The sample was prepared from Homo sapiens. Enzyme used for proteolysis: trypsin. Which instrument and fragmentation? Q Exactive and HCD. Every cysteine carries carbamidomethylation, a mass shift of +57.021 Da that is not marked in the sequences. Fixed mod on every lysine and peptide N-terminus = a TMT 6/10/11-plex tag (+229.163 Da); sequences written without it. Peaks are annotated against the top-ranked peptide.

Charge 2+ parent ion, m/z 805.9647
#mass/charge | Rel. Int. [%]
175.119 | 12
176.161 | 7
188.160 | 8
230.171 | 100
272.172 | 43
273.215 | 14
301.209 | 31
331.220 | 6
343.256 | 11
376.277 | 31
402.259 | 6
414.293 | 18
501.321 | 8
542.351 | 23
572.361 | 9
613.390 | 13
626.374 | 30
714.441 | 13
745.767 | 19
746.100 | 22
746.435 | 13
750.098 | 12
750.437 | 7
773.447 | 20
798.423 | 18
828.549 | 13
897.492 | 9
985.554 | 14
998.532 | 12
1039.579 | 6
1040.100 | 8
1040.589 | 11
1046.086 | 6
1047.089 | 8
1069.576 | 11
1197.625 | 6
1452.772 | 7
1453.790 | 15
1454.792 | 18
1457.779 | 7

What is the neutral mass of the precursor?
M = (m/z − 1.00728) × 2 = 1609.915 Da.

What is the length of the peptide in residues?
It contains 11 residues.

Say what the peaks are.
intact tag (230.171); a1 (273.215); b1 (301.209); y1 (376.277); b2 (414.293); b3 (542.351); b4 (613.390); y3 (626.374); b5 (714.441); y5 (798.423); y6 (897.492); b8 (985.554); y7 (998.532); y8 (1069.576)

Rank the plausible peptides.
ALQATVGN(deam)SYK
Estimated confidence: firm

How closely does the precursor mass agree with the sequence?
The theoretical value, m/z 805.9613, yields a relative error of +4.2 ppm.

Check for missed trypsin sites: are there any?
No missed sites.

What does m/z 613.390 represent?
The signal at m/z 613.390 corresponds to b4, namely the first 4 residues (ALQA), charge 1+.